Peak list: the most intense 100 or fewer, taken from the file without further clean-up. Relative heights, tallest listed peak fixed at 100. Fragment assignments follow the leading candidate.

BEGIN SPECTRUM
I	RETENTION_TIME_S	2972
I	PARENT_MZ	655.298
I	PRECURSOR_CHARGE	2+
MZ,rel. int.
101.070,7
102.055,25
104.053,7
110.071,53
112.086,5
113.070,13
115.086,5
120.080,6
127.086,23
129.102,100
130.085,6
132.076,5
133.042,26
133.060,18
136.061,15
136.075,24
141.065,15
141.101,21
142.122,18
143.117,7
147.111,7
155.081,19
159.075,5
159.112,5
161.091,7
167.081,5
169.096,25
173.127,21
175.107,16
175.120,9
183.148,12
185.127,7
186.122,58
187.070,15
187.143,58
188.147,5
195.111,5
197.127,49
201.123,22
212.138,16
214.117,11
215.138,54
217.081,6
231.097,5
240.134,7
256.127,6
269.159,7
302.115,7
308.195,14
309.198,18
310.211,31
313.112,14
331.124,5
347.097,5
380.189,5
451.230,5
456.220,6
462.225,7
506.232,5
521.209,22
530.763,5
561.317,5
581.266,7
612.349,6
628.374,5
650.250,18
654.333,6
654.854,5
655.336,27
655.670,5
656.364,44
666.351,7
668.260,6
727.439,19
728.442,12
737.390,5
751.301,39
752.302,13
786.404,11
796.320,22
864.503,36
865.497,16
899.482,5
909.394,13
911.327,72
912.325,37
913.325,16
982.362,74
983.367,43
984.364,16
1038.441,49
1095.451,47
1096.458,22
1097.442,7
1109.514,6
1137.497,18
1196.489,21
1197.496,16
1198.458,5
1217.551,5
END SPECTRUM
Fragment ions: 175.12 y1 +R, 521.21 y4 +C(cam)GE, 650.25 y5 +E, 751.30 y6 +T, 911.33 y7 +C(cam), 982.36 y8 +A, 1095.45 y9 +L, 1196.49 y10 +T, 215.14 b2 +IT, 197.13 b2-H2O, 310.21 b3-H2O, 187.14 a2, 347.10 EC(cam)G internal, 102.06 Imm-E, 112.09 Imm-R-NH3, 133.04 Imm-C(cam), 188.15 a2 iso1, 752.30 y6 iso1, 912.33 y7 iso1, 913.33 y7 iso2, 983.37 y8 iso1, 984.36 y8 iso2, 1096.46 y9 iso1, 1197.50 y10 iso1
ID: ITLAC(cam)TEC(cam)GER
Match confidence: 99%
Modified residues: carbamidomethylation on C5 and carbamidomethylation on C8; Calculated mass: 1308.5802 Da; Intensity explained: 40%; Source protein: Large ribosomal subunit protein bL33A (rpmGA, P56849); Position in protein: 5-15; Protein's organism: Bacillus subtilis; Neutral mass: 1308.581 Da; Order not shown by the fragments: C8-E10

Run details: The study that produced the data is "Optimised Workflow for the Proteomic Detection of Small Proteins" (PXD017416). Organism: Bacillus subtilis subsp. subtilis str. 168. Recorded for this sample: strain: 168 trp+; material: cells (intracellular proteins); extract: Lys-C digest; method: Q Exactive, HCD. Spectra were acquired by HCD fragmentation.